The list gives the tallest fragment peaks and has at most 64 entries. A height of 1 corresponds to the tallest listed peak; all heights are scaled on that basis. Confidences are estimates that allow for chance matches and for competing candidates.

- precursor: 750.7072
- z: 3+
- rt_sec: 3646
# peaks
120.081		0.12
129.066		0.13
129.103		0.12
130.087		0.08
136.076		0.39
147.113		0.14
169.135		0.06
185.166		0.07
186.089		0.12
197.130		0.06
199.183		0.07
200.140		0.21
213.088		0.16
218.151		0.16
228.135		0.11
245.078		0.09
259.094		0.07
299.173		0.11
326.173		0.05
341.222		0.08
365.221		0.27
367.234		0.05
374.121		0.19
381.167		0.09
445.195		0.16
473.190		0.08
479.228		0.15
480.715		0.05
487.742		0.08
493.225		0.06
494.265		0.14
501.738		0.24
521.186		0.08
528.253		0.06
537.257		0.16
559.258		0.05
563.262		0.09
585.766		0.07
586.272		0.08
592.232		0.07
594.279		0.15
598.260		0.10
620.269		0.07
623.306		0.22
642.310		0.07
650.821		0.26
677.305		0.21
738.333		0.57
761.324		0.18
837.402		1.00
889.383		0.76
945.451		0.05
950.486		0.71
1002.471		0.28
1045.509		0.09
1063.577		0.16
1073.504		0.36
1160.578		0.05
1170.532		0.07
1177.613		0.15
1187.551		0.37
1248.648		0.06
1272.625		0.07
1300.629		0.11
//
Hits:
  GAYDRNPDLANLLVDEEFAK (prob. 0.99)
Mods: none | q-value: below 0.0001 | Residues whose order the peaks leave open: G1-A2, Y3-R5, P7-D8
Ions assigned: y1 (147.113), y2 (218.151), y3 (365.221), y4 (494.265), y5 (623.306), y6 (738.333), y7 (837.402), y8 (950.486), y9 (1063.577), y10 (1177.613), y11 (1248.648), b2 (129.066), b5 (563.262), b6 (677.305), b8 (889.383), b8^2 (445.195), b9 (1002.471), b9^2 (501.738), b10 (1073.504), b10^2 (537.257), b11 (1187.551), b11^2 (594.279), b12 (1300.629), b12^2 (650.821), y1-H2O (129.103), y1-NH3 (130.087), y2-H2O (200.140), y10-NH3 (1160.578), b9-NH3^2 (493.225), b10-H2O^2 (528.253), b11-NH3 (1170.532), b11-NH3^2 (585.766), b12-NH3^2 (642.310), a10 (1045.509), internal-AN (186.089), internal-PD (213.088), internal-NL (228.135), internal-DE (245.078), internal-EE (259.094), internal-LAN (299.173), internal-PDL (326.173), internal-NLL (341.222), internal-DEE (374.121), internal-VDEE (473.190), imm F (120.081), imm Y (136.076), b11-NH3^2 isotope (586.272)

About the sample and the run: The peptides come from proteins digested with trypsin. Fragmentation: HCD.